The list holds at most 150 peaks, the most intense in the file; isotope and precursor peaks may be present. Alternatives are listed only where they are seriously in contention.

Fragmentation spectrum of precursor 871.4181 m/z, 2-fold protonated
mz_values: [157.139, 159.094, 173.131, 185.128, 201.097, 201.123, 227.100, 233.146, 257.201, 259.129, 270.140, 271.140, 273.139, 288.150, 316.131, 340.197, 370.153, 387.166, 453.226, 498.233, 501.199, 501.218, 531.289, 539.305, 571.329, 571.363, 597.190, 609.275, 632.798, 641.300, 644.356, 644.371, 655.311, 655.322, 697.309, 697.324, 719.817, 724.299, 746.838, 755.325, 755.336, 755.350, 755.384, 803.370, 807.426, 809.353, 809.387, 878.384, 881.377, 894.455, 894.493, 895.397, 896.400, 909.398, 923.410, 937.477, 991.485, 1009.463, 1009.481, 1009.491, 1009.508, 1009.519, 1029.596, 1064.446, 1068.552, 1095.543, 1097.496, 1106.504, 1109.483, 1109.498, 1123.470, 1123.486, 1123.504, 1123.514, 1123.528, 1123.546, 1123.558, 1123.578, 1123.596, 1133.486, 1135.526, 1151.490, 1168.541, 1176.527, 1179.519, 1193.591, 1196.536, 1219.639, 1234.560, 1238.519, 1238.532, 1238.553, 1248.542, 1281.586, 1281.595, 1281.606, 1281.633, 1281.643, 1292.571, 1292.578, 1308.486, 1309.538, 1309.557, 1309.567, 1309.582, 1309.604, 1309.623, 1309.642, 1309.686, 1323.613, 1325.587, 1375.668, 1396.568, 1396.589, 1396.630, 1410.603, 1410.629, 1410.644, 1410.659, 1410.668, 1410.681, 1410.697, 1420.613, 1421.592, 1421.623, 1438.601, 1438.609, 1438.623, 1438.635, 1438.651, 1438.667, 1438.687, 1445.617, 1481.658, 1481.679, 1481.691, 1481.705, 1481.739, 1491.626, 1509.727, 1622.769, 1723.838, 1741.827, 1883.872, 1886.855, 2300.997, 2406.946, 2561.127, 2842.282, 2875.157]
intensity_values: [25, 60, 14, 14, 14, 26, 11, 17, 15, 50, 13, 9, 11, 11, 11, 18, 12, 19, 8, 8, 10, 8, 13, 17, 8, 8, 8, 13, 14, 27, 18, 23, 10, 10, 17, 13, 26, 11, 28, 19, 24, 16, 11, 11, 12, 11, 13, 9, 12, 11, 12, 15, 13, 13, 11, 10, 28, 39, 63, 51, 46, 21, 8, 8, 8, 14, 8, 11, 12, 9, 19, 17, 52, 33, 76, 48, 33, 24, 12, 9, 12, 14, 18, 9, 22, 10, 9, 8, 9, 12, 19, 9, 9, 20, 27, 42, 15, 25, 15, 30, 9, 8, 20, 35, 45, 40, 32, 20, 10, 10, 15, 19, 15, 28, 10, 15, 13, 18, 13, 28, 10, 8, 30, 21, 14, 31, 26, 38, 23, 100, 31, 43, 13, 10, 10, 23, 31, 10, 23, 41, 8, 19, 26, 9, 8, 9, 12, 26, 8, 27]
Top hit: LSSLSRYSDNWEAIT, high, 99%
Mods: none
Intensity explained: 19%
From protein: Cation-independent mannose-6-phosphate receptor (IGF2R, P11717)
Protein positions: 1381-1395
Observed mass: 1740.822 Da
Order not shown by the fragments: L1-S2, L4-R6
Peak annotations: imm. W (159.09), a2 (173.13), b2 (201.12), y2 (233.15), b3-H2O (270.14), b3 (288.15), b6 (644.37), b11^2 (655.31), b13-NH3^2 (746.84), b13^2 (755.35), b14-NH3^2 (803.37), b7 (807.43), b8 (894.46), b9-H2O (991.49), b9 (1009.49), a10 (1095.54), b10-NH3 (1106.50), b10 (1123.55), b11-NH3 (1292.58), b11 (1309.62), y11-H2O (1323.61), a12 (1410.66), b12 (1438.67), b14 (1622.77), precursor (1741.83)

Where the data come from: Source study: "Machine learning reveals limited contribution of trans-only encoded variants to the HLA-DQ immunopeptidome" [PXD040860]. Sampled organism(s): Homo sapiens. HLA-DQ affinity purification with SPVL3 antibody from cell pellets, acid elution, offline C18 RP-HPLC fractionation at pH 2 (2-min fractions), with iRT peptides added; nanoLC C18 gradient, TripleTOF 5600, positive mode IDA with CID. Sample details: run type: fraction series; strain: IHW09084; material: HLA-homozygous B lymphoblastoid cells; medium: RPMI with 15% fetal bovine serum and sodium pyruvate; extract: HLA-DQ-bound peptides (SPVL3 antibody affinity eluate); fraction: RP-HPLC fraction 23. Enzyme field: none; sample not digested. Recorded on TripleTOF 5600.